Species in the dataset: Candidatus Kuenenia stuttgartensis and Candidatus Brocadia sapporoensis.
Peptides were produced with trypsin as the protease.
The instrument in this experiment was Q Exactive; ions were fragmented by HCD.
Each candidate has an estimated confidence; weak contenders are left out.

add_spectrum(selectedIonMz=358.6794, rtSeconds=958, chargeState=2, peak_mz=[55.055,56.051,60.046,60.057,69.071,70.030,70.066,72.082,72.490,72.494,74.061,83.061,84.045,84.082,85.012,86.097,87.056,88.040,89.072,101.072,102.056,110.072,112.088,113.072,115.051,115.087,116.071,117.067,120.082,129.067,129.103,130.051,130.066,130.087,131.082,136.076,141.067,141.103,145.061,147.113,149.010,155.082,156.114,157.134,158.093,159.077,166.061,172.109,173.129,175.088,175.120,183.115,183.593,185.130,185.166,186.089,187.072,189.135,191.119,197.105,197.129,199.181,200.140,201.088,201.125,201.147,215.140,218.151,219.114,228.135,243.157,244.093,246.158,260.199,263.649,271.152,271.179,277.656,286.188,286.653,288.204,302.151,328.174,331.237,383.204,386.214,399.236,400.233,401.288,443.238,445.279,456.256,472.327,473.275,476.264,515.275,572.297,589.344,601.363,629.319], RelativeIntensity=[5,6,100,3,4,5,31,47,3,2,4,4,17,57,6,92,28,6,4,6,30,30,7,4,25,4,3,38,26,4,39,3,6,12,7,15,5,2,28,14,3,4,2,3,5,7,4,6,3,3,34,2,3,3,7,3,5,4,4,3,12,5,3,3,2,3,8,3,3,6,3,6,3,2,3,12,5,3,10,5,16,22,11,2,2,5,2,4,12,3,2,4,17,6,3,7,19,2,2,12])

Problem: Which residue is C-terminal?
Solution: Tryptophan, W.

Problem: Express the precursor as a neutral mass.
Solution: Computed: 715.344 Da. Method: (m/z − 1.00728) × 2.

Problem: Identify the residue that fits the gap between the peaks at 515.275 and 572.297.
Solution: It works out to 57.022, which fits glycine (G) (residue mass 57.021).

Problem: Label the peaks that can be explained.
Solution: 302.151 [y2+ +PW], 515.275 [y4+ +GR], 572.297 [y5+ +G], 286.653 [y5++], 629.319 [y6+ +G], 145.061 [b2+ +SG], 60.046 [a1+], 117.067 [a2+], 271.152 [int(GGR)], 328.174 [int(GGGR)], 70.066 [P immonium], 112.088 [R-NH3 immonium]

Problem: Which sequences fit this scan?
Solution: SGGGRPW
Reliability: 95%

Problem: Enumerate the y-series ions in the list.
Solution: y2, y4, y5 and y6.

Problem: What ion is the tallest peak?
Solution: m/z 60.046 represents a1+, namely the first residue (S), charge 1+, minus CO.

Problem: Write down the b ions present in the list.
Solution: b2.

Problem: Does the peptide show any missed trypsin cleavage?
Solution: None.